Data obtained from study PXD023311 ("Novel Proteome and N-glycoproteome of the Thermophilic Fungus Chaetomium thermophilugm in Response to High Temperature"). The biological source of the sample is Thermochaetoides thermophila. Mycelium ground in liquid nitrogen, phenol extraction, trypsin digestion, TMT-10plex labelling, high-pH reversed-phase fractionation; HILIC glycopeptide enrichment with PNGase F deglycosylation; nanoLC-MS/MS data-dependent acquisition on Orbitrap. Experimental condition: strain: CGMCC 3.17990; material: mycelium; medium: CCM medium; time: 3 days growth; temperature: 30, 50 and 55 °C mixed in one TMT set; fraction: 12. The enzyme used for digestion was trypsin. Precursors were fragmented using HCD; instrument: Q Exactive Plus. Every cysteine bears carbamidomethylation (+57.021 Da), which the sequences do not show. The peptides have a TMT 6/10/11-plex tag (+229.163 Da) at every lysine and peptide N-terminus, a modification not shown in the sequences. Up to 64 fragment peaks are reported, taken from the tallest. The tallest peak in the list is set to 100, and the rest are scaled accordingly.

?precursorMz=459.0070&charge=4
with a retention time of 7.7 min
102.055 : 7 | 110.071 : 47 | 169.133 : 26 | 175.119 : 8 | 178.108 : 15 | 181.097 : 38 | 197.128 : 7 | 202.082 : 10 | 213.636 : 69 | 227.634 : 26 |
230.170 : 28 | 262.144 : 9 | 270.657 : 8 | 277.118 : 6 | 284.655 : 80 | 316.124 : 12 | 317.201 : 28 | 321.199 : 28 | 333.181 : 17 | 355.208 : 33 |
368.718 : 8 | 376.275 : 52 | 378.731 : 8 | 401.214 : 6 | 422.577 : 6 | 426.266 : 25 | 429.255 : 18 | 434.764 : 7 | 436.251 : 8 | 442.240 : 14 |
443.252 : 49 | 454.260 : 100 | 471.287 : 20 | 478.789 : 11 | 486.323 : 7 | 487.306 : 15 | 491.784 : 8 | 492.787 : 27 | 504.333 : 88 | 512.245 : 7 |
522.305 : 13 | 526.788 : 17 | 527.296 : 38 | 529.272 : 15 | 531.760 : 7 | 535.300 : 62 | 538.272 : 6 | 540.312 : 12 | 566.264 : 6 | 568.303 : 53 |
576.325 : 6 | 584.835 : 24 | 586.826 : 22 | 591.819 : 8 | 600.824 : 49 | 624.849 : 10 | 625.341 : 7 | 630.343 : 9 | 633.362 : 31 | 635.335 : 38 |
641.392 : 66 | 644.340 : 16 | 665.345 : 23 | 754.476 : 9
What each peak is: 376.275 y1 | 504.333 y2 | 641.392 y3 | 321.199 y3^2 | 754.476 y4 | 434.764 y5^2 | 491.784 y6^2 | 535.300 y7^2 | 584.835 y8^2 | 633.362 y9^2 | 422.577 y9^3 | 317.201 b1 | 454.260 b2 | 227.634 b2^2 | 568.303 b3 | 284.655 b3^2 | 333.181 b4^2 | 486.323 y2-H2O | 487.306 y2-NH3 | 526.788 y7-NH3^2 | 576.325 y8-NH3^2 | 624.849 y9-NH3^2 | 436.251 b2-H2O | 531.760 b8-NH3^2 | 426.266 a2 | 540.312 a3 | 169.133 int PV-CO | 197.128 int PV | 202.082 int SN | 316.124 int SNN | 512.245 int PVSNN | 110.071 H immonium | 230.170 intact tag
Putative peptide: SHNPVSNNLHQK
Probability: 99%
Modified residues: only the fixed ones; Molecular formula: C73[13C]8H131N23[15N]2O23; Monoisotopic mass: 1832.0059 Da; Explained intensity: 61%; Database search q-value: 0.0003; Organism: Chaetomium thermophilum; Stretches of unproven order: none